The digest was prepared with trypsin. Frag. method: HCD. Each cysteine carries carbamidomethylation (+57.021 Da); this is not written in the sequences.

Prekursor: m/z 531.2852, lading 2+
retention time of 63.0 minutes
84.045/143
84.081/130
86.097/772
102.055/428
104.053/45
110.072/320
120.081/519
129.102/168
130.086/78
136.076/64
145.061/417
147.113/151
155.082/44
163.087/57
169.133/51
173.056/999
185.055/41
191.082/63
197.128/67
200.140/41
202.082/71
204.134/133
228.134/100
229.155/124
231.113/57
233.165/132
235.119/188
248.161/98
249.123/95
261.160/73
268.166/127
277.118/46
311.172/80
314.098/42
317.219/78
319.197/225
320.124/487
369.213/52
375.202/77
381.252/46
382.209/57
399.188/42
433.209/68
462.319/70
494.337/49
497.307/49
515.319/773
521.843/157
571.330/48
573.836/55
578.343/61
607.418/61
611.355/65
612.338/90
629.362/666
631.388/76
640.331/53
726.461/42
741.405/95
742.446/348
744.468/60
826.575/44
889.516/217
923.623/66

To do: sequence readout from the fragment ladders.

The neutral mass calculated from the precursor m/z 531.2852 and charge 2+ is 1060.556 Da.

y series read C-terminus first; origin at water plus a proton (19.018):
y1 147.113: +128.095 = K
y2 248.161: +101.048 = T
y3 319.197: +71.036 = A
y5 515.319: +196.122 = a gap that could be P + V
y6 629.362: +114.043 = N
y7 742.446: +113.084 = L/I
y8 889.516: +147.070 = F
Subtract the last y ion from the whole peptide (MH+): 172.05 = a gap that could be D + G

b-ion ladder, read starting at the N-terminus, from a single proton (1.007):
b? 173.056: +172.049 = a gap that could be D + G
b? 320.124: +147.068 = F
b? 433.209: +113.085 = L/I

Sequence with mass gaps: {172.049}FLN{196.122}ATK. Read L as L or I.

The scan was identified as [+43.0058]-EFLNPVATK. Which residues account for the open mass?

172.049 = [+43.0058]-E (calculated 172.048)
196.122 = PV (calculated 196.121)
Calculated mass 1060.555 Da; observed 1060.556 Da.

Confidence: confident, 99%
Ions assigned: imm(E-H2O) 84.045, imm(K-NH3) 84.081, imm(L/I) 86.097, imm(E) 102.055, imm(F) 120.081, y1-H2O 129.102, y1-NH3 130.086, a1 145.061, y1 147.113, int. PV-CO 169.133, b1 173.056, int. PV 197.128, int. LN-CO 200.140, int. LN 228.134, int. FL-CO 233.165, y2 248.161, int. FL 261.160, int. PVA 268.166, int. NPV 311.172, y3 319.197, b2 320.124, int. PVAT 369.213, int. FLN 375.202, int. NPVA 382.209, b3 433.209, y5-H2O 497.307, y5 515.319, y6-H2O 611.355, y6-NH3 612.338, y6 629.362, y7 742.446, y8 889.516